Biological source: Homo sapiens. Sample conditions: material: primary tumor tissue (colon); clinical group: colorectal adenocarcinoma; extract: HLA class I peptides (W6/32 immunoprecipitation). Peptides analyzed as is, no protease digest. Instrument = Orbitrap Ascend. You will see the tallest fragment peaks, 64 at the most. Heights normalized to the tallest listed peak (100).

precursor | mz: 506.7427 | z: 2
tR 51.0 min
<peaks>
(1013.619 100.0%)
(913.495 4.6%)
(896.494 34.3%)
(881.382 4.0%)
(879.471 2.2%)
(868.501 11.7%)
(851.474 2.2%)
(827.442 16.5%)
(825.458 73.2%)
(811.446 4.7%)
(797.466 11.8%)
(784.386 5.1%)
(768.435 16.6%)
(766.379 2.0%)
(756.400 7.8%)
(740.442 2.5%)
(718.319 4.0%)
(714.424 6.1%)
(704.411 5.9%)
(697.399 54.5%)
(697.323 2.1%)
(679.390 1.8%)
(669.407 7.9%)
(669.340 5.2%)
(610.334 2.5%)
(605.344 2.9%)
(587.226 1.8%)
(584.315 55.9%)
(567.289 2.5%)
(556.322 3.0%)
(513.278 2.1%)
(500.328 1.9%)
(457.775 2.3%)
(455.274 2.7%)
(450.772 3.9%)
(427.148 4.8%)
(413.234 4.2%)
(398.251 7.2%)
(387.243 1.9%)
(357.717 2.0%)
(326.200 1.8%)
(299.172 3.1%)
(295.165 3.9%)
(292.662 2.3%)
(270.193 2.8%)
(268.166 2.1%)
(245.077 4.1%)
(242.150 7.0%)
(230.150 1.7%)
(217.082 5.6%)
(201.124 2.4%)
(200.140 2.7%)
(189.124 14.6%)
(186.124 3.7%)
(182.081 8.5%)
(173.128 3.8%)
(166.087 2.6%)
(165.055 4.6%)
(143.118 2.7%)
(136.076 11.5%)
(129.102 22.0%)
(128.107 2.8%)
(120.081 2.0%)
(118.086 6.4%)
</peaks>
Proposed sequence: DEVM[Oxidation]RAYL 90%
PTMs: oxidation on M4; Calculated monoisotopic mass: 1011.4695 Da; Matched intensity: 8%; Cleavages seen: 4 of 7; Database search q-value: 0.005; From protein: Actin-related protein 2/3 complex subunit 3 (ARPC3, O15145)
Fragment ions:
<peaks>
(1013.619 100.0%) n/a
(913.495 4.6%) n/a
(896.494 34.3%) n/a
(881.382 4.0%) b7
(879.471 2.2%) n/a
(868.501 11.7%) n/a
(851.474 2.2%) n/a
(827.442 16.5%) n/a
(825.458 73.2%) n/a
(811.446 4.7%) n/a
(797.466 11.8%) n/a
(784.386 5.1%) n/a
(768.435 16.6%) n/a
(766.379 2.0%) n/a
(756.400 7.8%) n/a
(740.442 2.5%) n/a
(718.319 4.0%) b6
(714.424 6.1%) n/a
(704.411 5.9%) y6-64
(697.399 54.5%) n/a
(697.323 2.1%) n/a
(679.390 1.8%) n/a
(669.407 7.9%) n/a
(669.340 5.2%) y5
(610.334 2.5%) n/a
(605.344 2.9%) y5-64
(587.226 1.8%) n/a
(584.315 55.9%) n/a
(567.289 2.5%) n/a
(556.322 3.0%) n/a
(513.278 2.1%) n/a
(500.328 1.9%) n/a
(457.775 2.3%) n/a
(455.274 2.7%) n/a
(450.772 3.9%) n/a
(427.148 4.8%) n/a
(413.234 4.2%) n/a
(398.251 7.2%) n/a
(387.243 1.9%) n/a
(357.717 2.0%) n/a
(326.200 1.8%) n/a
(299.172 3.1%) n/a
(295.165 3.9%) y2
(292.662 2.3%) n/a
(270.193 2.8%) n/a
(268.166 2.1%) n/a
(245.077 4.1%) b2
(242.150 7.0%) n/a
(230.150 1.7%) n/a
(217.082 5.6%) a2
(201.124 2.4%) n/a
(200.140 2.7%) n/a
(189.124 14.6%) n/a
(186.124 3.7%) n/a
(182.081 8.5%) n/a
(173.128 3.8%) n/a
(166.087 2.6%) n/a
(165.055 4.6%) n/a
(143.118 2.7%) n/a
(136.076 11.5%) Y immonium
(129.102 22.0%) n/a
(128.107 2.8%) n/a
(120.081 2.0%) n/a
(118.086 6.4%) n/a
</peaks>
Looks chimeric with: RLQDAIAKV/2 at m/z 507.31, with 118.086 y1, 270.193 b2, 398.251 b3, 513.278 b4, 584.315 b5, 697.399 b6, 768.435 b7